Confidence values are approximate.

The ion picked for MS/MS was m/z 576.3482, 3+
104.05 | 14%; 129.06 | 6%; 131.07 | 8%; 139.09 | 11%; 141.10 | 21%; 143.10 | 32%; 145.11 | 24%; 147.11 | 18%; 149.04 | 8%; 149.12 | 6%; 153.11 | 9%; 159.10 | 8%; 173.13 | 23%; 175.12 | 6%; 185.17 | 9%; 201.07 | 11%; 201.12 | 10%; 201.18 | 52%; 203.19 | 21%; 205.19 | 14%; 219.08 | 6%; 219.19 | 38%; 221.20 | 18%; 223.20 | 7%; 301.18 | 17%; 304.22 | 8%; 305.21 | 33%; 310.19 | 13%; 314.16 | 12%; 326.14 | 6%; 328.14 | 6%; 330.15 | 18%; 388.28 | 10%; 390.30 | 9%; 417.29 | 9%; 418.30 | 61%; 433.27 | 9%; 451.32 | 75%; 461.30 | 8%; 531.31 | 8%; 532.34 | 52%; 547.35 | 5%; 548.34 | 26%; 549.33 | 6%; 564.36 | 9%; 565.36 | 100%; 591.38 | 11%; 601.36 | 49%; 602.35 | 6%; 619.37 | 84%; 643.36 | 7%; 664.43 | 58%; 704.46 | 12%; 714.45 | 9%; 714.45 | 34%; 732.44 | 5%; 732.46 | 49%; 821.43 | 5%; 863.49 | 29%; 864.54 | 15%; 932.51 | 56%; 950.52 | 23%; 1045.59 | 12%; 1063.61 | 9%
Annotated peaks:
m/z 451.32: y1+
m/z 565.36: y2+
m/z 664.43: y3+
m/z 864.54: y5+
m/z 418.30: b1+
m/z 532.34: b2+
m/z 619.37: b3+
m/z 732.46: b4+
m/z 863.49: b5+
m/z 950.52: b6+
m/z 1063.61: b7+
m/z 547.35: y2-H2O+
m/z 548.34: y2-NH3+
m/z 601.36: b3-H2O+
m/z 602.35: b3-NH3+
m/z 714.45: b4-H2O+
m/z 932.51: b6-H2O+
m/z 1045.59: b7-H2O+
m/z 390.30: a1+
m/z 591.38: a3+
m/z 704.46: a4+
m/z 173.13: internal SL-CO
m/z 201.12: internal SL
m/z 219.08: internal MS
m/z 104.05: imm(M)
m/z 305.21: cleaved tag
Leading candidate: [iTRAQ8plex]-LNSLMSLVNK[iTRAQ8plex] - very strong
Precursor error: -2.6 ppm | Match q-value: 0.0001 | Organism: Homo sapiens | Neutral mass: 1726.023 Da

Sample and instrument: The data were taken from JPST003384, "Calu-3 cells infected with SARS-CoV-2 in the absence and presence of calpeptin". Taxonomy: Homo sapiens. Sample conditions: strain: Calu-3; material: cells. Proteins were proteolysed with trypsin. The experiment used TripleTOF 5600 as its mass spectrometer.